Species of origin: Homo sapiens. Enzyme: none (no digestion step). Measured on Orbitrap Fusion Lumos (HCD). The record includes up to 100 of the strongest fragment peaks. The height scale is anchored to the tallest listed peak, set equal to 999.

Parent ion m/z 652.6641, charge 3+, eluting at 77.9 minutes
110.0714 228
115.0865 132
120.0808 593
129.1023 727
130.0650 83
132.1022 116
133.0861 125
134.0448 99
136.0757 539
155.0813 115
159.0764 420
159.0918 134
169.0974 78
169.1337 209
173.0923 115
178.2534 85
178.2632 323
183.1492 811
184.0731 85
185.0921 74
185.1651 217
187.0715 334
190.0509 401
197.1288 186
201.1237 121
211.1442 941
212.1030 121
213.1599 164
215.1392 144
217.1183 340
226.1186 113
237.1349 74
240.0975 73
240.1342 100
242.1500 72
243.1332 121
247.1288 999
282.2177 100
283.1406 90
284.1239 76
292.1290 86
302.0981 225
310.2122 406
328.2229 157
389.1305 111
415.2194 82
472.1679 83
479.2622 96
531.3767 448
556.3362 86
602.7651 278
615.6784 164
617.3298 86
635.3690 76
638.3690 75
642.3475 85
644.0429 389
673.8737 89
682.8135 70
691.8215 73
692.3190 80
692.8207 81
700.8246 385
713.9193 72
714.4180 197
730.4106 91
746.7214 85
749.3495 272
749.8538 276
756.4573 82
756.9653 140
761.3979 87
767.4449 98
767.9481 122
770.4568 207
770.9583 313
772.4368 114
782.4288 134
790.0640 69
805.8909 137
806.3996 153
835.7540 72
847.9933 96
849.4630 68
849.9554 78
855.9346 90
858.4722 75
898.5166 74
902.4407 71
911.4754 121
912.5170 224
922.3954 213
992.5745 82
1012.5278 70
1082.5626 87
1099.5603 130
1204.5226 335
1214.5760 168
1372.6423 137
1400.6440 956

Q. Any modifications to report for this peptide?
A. Nope.

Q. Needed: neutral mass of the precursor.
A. Subtract 1.00728 from the m/z and multiply the result by 3: 1954.970 Da.

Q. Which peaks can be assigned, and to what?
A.
mz,ion
134.0448,y1 +D
247.1288,y2 +I
556.3362,y5 +PLV
187.0715,b2 +DA
302.0981,b3 +D
389.1305,b4 +S
922.3954,b8
1204.5226,b11 +PNA
602.7651,b11²⁺
1400.6440,b13 +PV
700.8246,b13²⁺
749.3495,b14²⁺ +P
805.8909,b15²⁺ +L
472.1679,b5-H2O
691.8215,b13-H2O²⁺
692.3190,b13-NH3²⁺
159.0764,a2
1372.6423,a13
283.1406,int. PNA
310.2122,int. VPL
479.2622,int. PNAPV
120.0808,Imm-F
692.8207,b13-NH3²⁺ 13C
749.8538,b14²⁺ 13C
806.3996,b15²⁺ 13C

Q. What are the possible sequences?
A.
1) DADSTEFRPNAPVPLVID	0.99

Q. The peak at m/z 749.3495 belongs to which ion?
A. m/z 749.3495 is assigned as b14²⁺, that is, the first 14 residues (DADSTEFRPNAPVP), charge 2+.

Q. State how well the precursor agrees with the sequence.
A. The expected m/z is 652.6618, making the error +3.5 ppm.